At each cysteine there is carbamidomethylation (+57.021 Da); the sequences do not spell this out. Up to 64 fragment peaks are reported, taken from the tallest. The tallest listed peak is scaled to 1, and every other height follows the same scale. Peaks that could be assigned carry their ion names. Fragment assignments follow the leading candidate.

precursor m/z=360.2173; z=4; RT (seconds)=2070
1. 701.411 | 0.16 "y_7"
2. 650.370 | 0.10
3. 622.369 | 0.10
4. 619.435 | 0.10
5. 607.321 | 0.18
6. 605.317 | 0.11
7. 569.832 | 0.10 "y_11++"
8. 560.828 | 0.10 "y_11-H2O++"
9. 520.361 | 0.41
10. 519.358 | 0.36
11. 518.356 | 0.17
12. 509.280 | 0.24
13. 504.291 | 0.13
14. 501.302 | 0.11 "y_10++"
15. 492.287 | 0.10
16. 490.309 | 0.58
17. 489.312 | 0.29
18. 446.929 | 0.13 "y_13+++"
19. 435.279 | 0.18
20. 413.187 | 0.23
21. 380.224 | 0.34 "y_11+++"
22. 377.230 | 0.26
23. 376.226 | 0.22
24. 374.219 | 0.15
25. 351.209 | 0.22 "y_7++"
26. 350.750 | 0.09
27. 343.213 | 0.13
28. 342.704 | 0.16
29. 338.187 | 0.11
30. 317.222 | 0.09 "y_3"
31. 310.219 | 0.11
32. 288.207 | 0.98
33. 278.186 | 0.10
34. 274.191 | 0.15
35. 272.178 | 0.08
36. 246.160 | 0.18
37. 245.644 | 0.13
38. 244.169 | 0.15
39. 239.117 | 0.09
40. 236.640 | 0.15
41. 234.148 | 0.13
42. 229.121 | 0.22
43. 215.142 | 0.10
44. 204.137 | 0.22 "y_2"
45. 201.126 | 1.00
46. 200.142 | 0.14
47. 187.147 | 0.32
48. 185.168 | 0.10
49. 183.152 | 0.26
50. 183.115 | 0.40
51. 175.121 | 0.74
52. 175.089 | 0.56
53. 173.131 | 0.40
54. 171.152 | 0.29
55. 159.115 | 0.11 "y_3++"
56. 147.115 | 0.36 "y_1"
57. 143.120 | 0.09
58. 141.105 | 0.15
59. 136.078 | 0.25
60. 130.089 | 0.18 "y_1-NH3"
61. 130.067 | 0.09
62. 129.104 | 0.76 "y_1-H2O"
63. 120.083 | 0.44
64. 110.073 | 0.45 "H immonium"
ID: VSIHTAKPGMVIGK
Estimated confidence: 0.99
Modified residues: none; Chemical formula: C64H112N18O17S; Theoretical neutral mass: 1436.8174 Da; Mass error: +15.8 ppm; Explained intensity: 22%; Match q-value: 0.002; Protein: Small ribosomal subunit protein uS3 (rpsC, A0A1D2KUI7); Taxon: Brochothrix thermosphacta; Cleavage: one end was not made by the enzyme

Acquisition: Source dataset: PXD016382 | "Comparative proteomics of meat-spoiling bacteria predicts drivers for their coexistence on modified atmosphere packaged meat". Sample details: material: bacterial cells; medium: meat simulation medium; time: exponential growth phase. Peptides were generated by digestion with trypsin. MS/MS on Q Exactive HF-X, fragmentation by HCD.